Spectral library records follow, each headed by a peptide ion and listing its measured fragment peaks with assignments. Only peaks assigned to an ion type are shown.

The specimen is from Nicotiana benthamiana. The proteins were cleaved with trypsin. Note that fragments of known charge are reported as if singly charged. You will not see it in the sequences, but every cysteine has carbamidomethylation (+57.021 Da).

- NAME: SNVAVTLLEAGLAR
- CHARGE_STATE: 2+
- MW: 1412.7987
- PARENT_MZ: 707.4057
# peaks
102.055   32 = E immonium
143.118   28 = VA-CO internal
171.113   74 = VA internal
173.129   19 = VT-CO internal
174.087   20 = a2
175.119   78 = y1
185.056   21 = b2-NH3
185.128   12 = LA internal
186.124   11 = NV-CO internal
187.144   11 = TL-CO internal
197.128   15 = TL-H2O internal
199.180   17 = LL-CO internal
201.123   29 = VT internal
202.082   573 = b2
214.119   19 = NV internal
215.139   26 = TL internal
227.175   17 = LL internal
246.156   28 = y2
272.160   26 = AVT internal
273.155   44 = a3
283.140   16 = b3-H2O
284.124   15 = b3-NH3
285.156   14 = NVA internal
301.151   423 = b3
344.193   17 = a4
354.178   30 = b4-H2O
355.161   56 = b4-NH3
359.241   19 = y3
372.188   322 = b4
384.223   12 = NVAV internal
416.261   81 = y4
443.261   35 = a5
453.247   18 = b5-H2O
454.227   38 = b5-NH3
471.256   76 = b5
487.298   138 = y5
554.292   26 = b6-H2O
555.277   15 = b6-NH3
572.306   42 = b6
616.340   232 = y6
667.378   27 = b7-H2O
685.390   21 = b7
729.425   411 = y7
842.508   274 = y8
925.545   20 = y9-H2O
943.557   999 = y9
1024.618   12 = y10-H2O
1042.624   504 = y10
1095.652   14 = y11-H2O
1113.662   535 = y11
1212.729   65 = y12
Probability: 99%

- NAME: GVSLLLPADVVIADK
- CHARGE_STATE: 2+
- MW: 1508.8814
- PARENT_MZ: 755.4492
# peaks
129.102   72 = a2
147.113   29 = y1
157.097   42 = b2
171.149   14 = VV-CO internal
173.128   32 = SL-CO internal
199.144   32 = VV internal
199.180   24 = LL-CO internal
201.123   54 = SL internal
226.118   69 = b3-H2O
227.175   43 = LL internal
244.129   93 = b3
262.138   15 = y2
284.124   28 = PAD internal
296.197   31 = SLL-H2O internal
314.207   82 = SLL internal
329.218   35 = a4
333.177   25 = y3
339.203   128 = b4-H2O
357.213   93 = b4
383.193   59 = PADV internal
427.291   14 = SLLL internal
442.302   85 = a5
446.261   61 = y4
452.286   66 = b5-H2O
470.297   124 = b5
482.261   92 = PADVV internal
545.329   34 = y5
555.386   42 = a6
565.370   36 = b6-H2O
583.381   39 = b6
595.344   79 = PADVVI internal
644.396   28 = y6
759.426   17 = y7
830.460   22 = y8
909.505   16 = y9-H2O
927.514   999 = y9
1040.598   381 = y10
1153.682   160 = y11
1266.770   12 = y12
1353.802   21 = y13
Probability: 99%

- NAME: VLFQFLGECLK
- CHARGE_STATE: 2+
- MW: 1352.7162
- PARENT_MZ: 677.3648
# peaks
101.071   148 = Q immonium
102.055   94 = E immonium
120.081   999 = F immonium
129.102   218 = y1-H2O
130.086   114 = y1-NH3
147.113   260 = y1
185.165   677 = a2
213.160   547 = b2
276.134   351 = FQ internal
347.102   61 = GEC internal
360.229   75 = b3
420.227   135 = y3
423.202   124 = FQF internal
549.271   46 = y4
606.291   580 = y5
719.375   457 = y6
866.442   969 = y7
976.494   123 = y8-H2O
977.474   276 = y8-NH3
994.501   334 = y8
1141.570   673 = y9
1254.654   91 = y10
Probability: 99%

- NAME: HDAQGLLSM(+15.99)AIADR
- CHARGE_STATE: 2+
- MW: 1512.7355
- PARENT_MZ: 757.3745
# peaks
110.071   999 = H immonium
175.119   432 = y1
253.093   965 = b2
306.120   185 = b3-H2O
324.130   228 = b3
361.182   121 = y3
424.192   67 = a4
452.189   310 = b4
509.208   82 = b5
594.297   71 = a6
622.294   228 = b6
707.380   71 = a7
715.372   126 = y7-CH4SO
735.376   140 = b7
779.371   238 = y7
828.456   197 = y8-CH4SO
892.455   281 = y8
998.562   345 = y10-CH4SO
1062.559   432 = y10
1126.623   182 = y11-CH4SO
1153.558   56 = b11
1190.623   169 = y11
1197.657   439 = y12-CH4SO
1261.656   569 = y12
1312.687   296 = y13-CH4SO
1339.622   96 = b13
1376.684   303 = y13
Probability: 99%

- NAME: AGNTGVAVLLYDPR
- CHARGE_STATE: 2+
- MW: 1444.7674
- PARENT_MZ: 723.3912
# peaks
101.071   89 = a2
136.076   210 = Y immonium
175.119   201 = y1
228.134   39 = GVA internal
240.133   83 = TGV-H2O internal
243.109   59 = b3
258.145   90 = TGV internal
272.172   999 = y2
344.156   48 = b4
383.166   47 = b5-H2O
482.239   56 = b6-H2O
500.246   37 = b6
550.257   57 = y4
554.254   62 = b7-NH3
571.285   51 = b7
653.324   77 = b8-NH3
663.343   102 = y5
714.870   86 = precursor-NH3²⁺
776.431   242 = y6
875.499   172 = y7
946.536   525 = y8
1045.609   105 = y9
1102.625   209 = y10
Probability: 99%